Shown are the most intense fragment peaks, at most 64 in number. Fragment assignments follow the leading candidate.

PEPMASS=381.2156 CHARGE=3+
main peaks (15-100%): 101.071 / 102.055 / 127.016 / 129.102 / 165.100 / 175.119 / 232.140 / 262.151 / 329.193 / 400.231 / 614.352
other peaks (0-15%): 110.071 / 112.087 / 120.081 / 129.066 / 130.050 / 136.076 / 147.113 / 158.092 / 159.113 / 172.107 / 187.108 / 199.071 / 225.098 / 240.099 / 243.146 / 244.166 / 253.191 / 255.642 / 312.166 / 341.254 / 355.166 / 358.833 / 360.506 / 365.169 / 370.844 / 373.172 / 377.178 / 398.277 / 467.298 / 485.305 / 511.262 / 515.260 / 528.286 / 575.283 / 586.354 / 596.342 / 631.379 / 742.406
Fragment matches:
175.119,y1 +R
232.140,y2 +G
329.193,y3 +P
165.100,y3 2+
400.231,y4 +A
528.286,y5 +Q
341.254,b3 +KLV
398.277,b4 +G
485.305,b5 +S
614.352,b6 +E
742.406,b7 +Q
158.092,y1-NH3
312.166,y3-NH3
511.262,y5-NH3
467.298,b5-H2O
596.342,b6-H2O
586.354,a6
373.172,int. VGSE
101.071,imm Q
102.055,imm E
112.087,imm R-NH3
Rank 1: KLVGSEQAPGR [0.99]
Calculated mass: 1140.6251 Da
Bonds covered: 8 of 10
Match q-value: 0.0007
Protein match: Rab-like protein 6 (Rabl6, Q5U3K5)
Taxon: Mus musculus

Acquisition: Derived from Mus musculus. Conditions of this sample: material: brain. Digestion protease: trypsin. Spectrometer: Q Exactive.